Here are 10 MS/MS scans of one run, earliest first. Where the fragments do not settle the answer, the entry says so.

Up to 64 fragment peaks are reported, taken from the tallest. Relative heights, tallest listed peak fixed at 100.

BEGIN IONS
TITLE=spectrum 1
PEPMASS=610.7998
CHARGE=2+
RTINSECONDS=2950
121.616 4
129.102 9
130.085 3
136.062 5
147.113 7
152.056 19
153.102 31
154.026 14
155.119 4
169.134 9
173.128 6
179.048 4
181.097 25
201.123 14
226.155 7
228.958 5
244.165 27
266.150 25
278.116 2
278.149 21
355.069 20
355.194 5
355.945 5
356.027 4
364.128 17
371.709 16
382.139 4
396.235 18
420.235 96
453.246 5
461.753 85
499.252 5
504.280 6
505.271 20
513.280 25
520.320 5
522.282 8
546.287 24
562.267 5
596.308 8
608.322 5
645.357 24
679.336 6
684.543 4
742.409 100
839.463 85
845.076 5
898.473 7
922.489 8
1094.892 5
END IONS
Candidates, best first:
1. IST(ph)PPVSSQPK - very high
Elemental formula: C50H86N13O20P | Monoisotopic mass: 1219.5850 Da | Protein match: WW domain-containing adapter protein with coiled-coil (WAC, Q9BTA9) | Cleavage: one end was not made by the enzyme
Marked peaks:
129.102 → y1-H2O
130.085 → y1-NH3
147.113 → y1
173.128 → a2
201.123 → b2
226.155 → y2-H2O
244.165 → y2
355.194 → y3-NH3
364.128 → b3-H2O
371.709 → y7++
382.139 → b3
420.235 → y8++
461.753 → y9-H3PO4++
499.252 → internal PVSSQ
505.271 → y10-H3PO4++
546.287 → y5
596.308 → internal PPVSSQ
645.357 → y6
742.409 → y7
839.463 → y8

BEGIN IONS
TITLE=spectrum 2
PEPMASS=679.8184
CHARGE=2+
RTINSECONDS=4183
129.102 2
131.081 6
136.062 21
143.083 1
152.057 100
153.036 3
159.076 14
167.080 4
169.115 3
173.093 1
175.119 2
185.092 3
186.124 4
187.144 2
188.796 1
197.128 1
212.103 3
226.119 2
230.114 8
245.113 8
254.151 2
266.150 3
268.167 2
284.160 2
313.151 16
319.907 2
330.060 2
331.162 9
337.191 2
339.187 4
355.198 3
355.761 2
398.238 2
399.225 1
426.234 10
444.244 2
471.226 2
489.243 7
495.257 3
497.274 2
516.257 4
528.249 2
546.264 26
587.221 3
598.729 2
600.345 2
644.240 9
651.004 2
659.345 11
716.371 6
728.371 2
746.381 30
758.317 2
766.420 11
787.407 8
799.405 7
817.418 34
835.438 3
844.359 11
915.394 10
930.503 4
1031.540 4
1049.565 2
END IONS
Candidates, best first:
1. SAATLASLGGT(ph)SSR - moderate
2. SAATLASLGGTSS(ph)R - very low
3. SAATLASLGGTS(ph)SR - very low
Localization is not certain.
Protein match: Leucine-rich repeat flightless-interacting protein 1 (LRRFIP1, Q32MZ4)
Marked peaks (first sequence):
131.081 → a2
143.083 → internal AA
159.076 → b2
173.093 → internal AT
175.119 → y1
212.103 → b3-H2O
230.114 → b3
313.151 → b4-H2O
331.162 → b4
426.234 → b5-H2O
444.244 → b5
489.243 → y5-H3PO4
497.274 → b6-H2O
546.264 → y6-H3PO4
587.221 → y5
644.240 → y6
659.345 → y7-H3PO4
746.381 → y8-H3PO4
817.418 → y9-H3PO4
844.359 → y8
915.394 → y9
930.503 → y10-H3PO4
1031.540 → y11-H3PO4

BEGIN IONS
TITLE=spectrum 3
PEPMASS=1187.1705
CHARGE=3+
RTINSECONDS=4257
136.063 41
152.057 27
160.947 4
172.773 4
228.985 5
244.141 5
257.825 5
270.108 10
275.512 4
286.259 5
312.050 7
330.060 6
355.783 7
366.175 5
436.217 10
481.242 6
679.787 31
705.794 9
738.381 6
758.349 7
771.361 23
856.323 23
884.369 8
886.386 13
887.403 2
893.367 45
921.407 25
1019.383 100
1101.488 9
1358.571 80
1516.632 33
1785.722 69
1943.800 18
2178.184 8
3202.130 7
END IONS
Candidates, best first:
1. RSS(ph)SDTAAYPAGTTAVGTPGN(deam)GTPC(cam)SQDTSFSSSR - high
Elemental formula: C140H220N43O62PS | Monoisotopic mass: 3558.4842 Da | Protein match: Histone-lysine N-methyltransferase SETD1A (SETD1A, O15047)
Marked peaks:
244.141 → b2
270.108 → internal PGN(deam)
436.217 → y4
679.787 → y12++
758.349 → b8-H3PO4
771.361 → y7
856.323 → b8
884.369 → y17-H2O++
886.386 → y8
893.367 → y17++
921.407 → b9-H3PO4
1019.383 → b9
1101.488 → y10
1358.571 → y12
1516.632 → y14
1785.722 → y17
1943.800 → y19

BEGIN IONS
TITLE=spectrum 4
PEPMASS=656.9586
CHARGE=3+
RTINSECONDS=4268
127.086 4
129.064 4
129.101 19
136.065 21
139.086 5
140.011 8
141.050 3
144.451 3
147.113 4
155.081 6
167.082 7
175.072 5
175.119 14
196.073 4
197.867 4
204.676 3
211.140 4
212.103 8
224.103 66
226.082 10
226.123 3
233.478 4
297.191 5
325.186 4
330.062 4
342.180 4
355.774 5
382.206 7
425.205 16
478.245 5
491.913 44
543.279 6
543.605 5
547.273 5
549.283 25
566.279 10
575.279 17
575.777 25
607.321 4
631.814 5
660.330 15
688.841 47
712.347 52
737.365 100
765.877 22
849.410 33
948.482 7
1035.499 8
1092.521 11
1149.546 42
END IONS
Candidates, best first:
1. SSS(ph)PGPGGLGGSVHYATMAR - high
Elemental formula: C79H126N25O30PS | Monoisotopic mass: 1967.8561 Da | Protein match: Dedicator of cytokinesis protein 7 (DOCK7, Q96N67) | Cleavage: one end was not made by the enzyme
Marked peaks:
127.086 → internal PG-CO
155.081 → internal PG
175.072 → b2
175.119 → y1
212.103 → internal GPG
325.186 → internal PGGL
425.205 → y7++
478.245 → y4
549.283 → y5
566.279 → y11-H2O++
575.279 → y11++
631.814 → y12++
660.330 → y13++
688.841 → y14++
712.347 → y6
737.365 → y15++
765.877 → y16++
849.410 → y7
948.482 → y8
1035.499 → y9
1092.521 → y10
1149.546 → y11

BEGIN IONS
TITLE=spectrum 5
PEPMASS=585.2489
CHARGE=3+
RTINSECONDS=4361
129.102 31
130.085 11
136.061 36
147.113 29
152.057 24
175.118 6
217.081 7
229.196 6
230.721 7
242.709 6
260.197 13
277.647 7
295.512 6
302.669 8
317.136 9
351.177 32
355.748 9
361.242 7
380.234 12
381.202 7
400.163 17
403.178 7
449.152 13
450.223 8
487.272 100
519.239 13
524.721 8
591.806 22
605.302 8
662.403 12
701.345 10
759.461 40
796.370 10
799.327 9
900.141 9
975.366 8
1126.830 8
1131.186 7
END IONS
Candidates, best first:
1. SRHS(ph)S(ph)IS(ph)PSTLTLK - moderate
2. S(ph)RHSS(ph)IS(ph)PSTLTLK - very low
Localization is not certain.
Protein match: Cyclin-dependent kinase 13 (CDK13, Q14004)
Marked peaks (first sequence):
129.102 → y1-H2O
130.085 → y1-NH3
147.113 → y1
260.197 → y2
361.242 → y3
380.234 → y7++
381.202 → b3
449.152 → b7-H3PO4++
450.223 → b4-H3PO4
662.403 → y6
759.461 → y7

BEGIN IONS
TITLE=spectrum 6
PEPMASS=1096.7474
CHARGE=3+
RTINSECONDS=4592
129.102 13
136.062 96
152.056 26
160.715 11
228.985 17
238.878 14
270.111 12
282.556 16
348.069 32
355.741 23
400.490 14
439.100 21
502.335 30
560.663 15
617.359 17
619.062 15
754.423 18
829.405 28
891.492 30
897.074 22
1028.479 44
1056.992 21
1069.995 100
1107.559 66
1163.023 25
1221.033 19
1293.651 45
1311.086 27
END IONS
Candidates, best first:
1. GT(ph)EPS(ph)TDGETS(ph)EAESNYSVSEHHDTILR - very low
2. GTEPS(ph)T(ph)DGETS(ph)EAESNYSVSEHHDTILR - very low
3. GT(ph)EPST(ph)DGETS(ph)EAESNYSVSEHHDTILR - very low
4. GTEPS(ph)TDGET(ph)S(ph)EAESNYSVSEHHDTILR - very low
Localization is not certain.
Marked peaks (first sequence):
270.111 → b3-H3PO4
502.335 → y4
617.359 → y5
754.423 → y6
829.405 → y14++
891.492 → y7
1028.479 → y18-H3PO4++
1107.559 → y9
1221.033 → y21++
1293.651 → y11

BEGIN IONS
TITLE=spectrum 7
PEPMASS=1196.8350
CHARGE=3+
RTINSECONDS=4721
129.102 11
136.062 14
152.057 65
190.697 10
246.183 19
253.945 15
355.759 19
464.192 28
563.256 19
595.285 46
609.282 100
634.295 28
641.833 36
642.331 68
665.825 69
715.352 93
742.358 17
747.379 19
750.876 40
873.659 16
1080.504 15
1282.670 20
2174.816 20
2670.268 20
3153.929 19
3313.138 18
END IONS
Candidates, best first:
1. EVSHAGASMSSASSDTGMSPSSSS(ph)PPQNVLAVEC(cam)R at M+1 - very low
2. EVSHAGASMSSASSDTGMS(ph)PSSSSPPQNVLAVEC(cam)R at M+1 - very low
3. EVS(ph)HAGASMSSASSDTGMSPSSSSPPQNVLAVEC(cam)R at M+1 - very low
Localization is not certain.
Marked peaks (first sequence):
464.192 → y3
563.256 → y4
634.295 → y5
641.833 → y11++
642.331 → y11++ isotope
747.379 → y6
1282.670 → y11

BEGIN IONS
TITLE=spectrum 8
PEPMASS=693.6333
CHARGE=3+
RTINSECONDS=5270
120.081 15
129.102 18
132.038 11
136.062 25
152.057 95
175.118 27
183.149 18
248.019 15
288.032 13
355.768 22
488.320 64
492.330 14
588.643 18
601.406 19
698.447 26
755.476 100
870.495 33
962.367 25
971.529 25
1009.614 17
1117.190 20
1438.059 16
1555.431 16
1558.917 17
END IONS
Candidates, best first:
1. ETADS(ph)HENNMDGPISLIR - low
2. ET(ph)ADSHENNMDGPISLIR - very low
Localization is not certain.
Protein match: Zinc finger protein Helios (IKZF2, Q9UKS7)
Marked peaks (first sequence):
175.118 → y1
488.320 → y4
601.406 → y5
698.447 → y6
755.476 → y7
870.495 → y8

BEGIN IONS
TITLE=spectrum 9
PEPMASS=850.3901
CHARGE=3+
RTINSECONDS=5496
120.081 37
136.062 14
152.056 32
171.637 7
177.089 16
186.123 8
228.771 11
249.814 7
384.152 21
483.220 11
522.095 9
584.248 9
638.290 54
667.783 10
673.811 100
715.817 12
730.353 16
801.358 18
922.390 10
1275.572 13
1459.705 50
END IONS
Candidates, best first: none found

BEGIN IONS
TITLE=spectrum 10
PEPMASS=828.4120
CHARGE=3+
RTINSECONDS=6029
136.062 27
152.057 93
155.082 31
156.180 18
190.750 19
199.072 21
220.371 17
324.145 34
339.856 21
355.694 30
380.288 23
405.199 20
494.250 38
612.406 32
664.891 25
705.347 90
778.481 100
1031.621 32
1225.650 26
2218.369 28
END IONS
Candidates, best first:
1. HWVAPGGPYSAETPGVPS(ph)PIAALK at M+1 - high
Elemental formula: C112H169N28O34P | Monoisotopic mass: 2481.2094 Da | Protein match: Interferon regulatory factor 2-binding protein 1 (IRF2BP1, Q8IU81)
Marked peaks:
155.082 → internal PG
324.145 → b2
405.199 → b3-H2O
494.250 → b4
612.406 → y6
705.347 → b7
778.481 → y8-H3PO4
1031.621 → y11-H3PO4

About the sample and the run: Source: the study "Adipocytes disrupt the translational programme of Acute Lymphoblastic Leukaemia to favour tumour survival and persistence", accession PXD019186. Organism(s): Homo sapiens. Sample conditions: strain: Nalm-6; material: leukaemia cells isolated from co-culture; health: acute lymphoblastic leukaemia; medium: RPMI 1640 with 10% FBS; extract: phosphopeptides (TiO2 enrichment). Enzyme used for proteolysis: trypsin. Acquired on Q Exactive.